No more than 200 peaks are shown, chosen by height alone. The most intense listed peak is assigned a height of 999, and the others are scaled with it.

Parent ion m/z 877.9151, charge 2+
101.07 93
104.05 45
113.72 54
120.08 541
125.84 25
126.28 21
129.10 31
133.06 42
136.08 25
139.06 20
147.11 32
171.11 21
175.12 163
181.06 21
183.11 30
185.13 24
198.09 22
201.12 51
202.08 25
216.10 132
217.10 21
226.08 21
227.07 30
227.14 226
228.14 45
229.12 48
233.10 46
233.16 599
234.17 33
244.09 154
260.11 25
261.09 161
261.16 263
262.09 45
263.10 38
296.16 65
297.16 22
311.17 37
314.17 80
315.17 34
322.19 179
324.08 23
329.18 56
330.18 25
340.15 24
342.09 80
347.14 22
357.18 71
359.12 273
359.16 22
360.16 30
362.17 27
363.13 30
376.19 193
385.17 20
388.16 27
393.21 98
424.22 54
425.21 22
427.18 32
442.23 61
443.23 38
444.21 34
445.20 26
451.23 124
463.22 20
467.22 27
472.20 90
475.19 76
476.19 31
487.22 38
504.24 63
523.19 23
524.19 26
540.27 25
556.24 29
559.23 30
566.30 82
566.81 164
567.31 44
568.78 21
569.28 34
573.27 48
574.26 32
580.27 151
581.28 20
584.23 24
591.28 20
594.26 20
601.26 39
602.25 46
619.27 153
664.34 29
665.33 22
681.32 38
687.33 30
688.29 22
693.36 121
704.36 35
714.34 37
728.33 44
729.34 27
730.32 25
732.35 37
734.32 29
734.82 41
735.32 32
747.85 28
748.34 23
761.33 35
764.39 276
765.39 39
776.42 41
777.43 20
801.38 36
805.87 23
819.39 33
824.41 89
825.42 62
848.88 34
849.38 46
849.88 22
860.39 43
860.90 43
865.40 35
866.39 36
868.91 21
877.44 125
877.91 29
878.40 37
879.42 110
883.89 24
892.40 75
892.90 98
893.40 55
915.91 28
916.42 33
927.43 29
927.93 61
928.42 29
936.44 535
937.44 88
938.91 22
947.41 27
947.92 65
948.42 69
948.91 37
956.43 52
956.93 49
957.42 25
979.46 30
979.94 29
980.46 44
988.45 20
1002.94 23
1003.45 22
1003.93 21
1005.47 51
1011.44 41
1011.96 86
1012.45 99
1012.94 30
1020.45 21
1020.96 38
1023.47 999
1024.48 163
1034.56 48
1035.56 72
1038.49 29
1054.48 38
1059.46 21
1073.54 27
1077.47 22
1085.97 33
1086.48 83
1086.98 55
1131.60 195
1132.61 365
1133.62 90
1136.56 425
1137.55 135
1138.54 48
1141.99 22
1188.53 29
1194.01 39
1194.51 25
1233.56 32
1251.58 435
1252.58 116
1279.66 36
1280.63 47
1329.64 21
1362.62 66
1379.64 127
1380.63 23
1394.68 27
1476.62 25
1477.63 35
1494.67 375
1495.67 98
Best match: FLDQDLSGDALEEFR
Match confidence: 0.99
Mods: none; Mass error: -0.1 ppm; From protein: non-specific serine/threonine protein kinase (AXG93_1865s1250, A0A176WGL6); Residues: 27-41; Observed mass: 1753.816 Da; Order taken from the database: F1-L2, G8-D9
Fragment assignments: 1023.47 (y9), 233.16 (a2), 120.08 (immonium F), 936.44 (y8), 1251.58 (y11), 1136.56 (y10), 1494.67 (y13), 764.39 (y6), 359.12 (internal DQD), 261.16 (b2), 376.19 (b3), 322.19 (y2), 1024.48 (y9 M+1), 175.12 (y1), 244.09 (internal DQ), 619.27 (b5), 580.27 (y4), 1137.55 (y10 M+1), 216.10 (internal DQ-CO), 1379.64 (y12), 451.23 (y3), 693.36 (y5), 1252.58 (y11 M+1), 1495.67 (y13 M+1), 101.07 (immonium Q), 472.20 (internal LDQD), 937.44 (y8 M+1), 314.17 (internal ALE), 357.18 (internal LDQ), 1362.62 (y12-NH3), 296.16 (internal ALE-H2O), 504.24 (b4), 201.12 (internal LS), 1005.47 (y9-H2O), 229.12 (internal LD), 602.25 (b5-NH3), 601.26 (b5-H2O), 765.39 (y6 M+1), 681.32 (y12-H2O++), 487.22 (b4-NH3), 732.35 (b6), 714.34 (b6-H2O), 801.38 (b7-H2O), 704.36 (a6), 1477.63 (y13-NH3), 444.21 (internal QDLS), 819.39 (b7), 234.17 (a2 M+1), 1233.56 (y11-H2O), 183.11 (internal LS-H2O), 877.91 (prec++), 185.13 (internal AL), 297.16 (internal ALE-H2O M+1), 868.91 (prec-H2O++), 568.78 (y10++), 591.28 (a5), 581.28 (y4 M+1)

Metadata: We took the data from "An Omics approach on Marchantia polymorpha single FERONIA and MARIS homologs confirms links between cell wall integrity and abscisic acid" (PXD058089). The origin of the sample is Marchantia polymorpha. Experimental condition: run type: fraction series; material: thallus with rhizoids; pooled conditions: Tak-1, Tak-2, Mpfer-1, Mpmri-1; extract: strong cation exchange fractionation; fraction: SCX fraction 6. Peptides were generated by digestion with trypsin. The instrument in this experiment was Q Exactive Plus; ions were fragmented by HCD.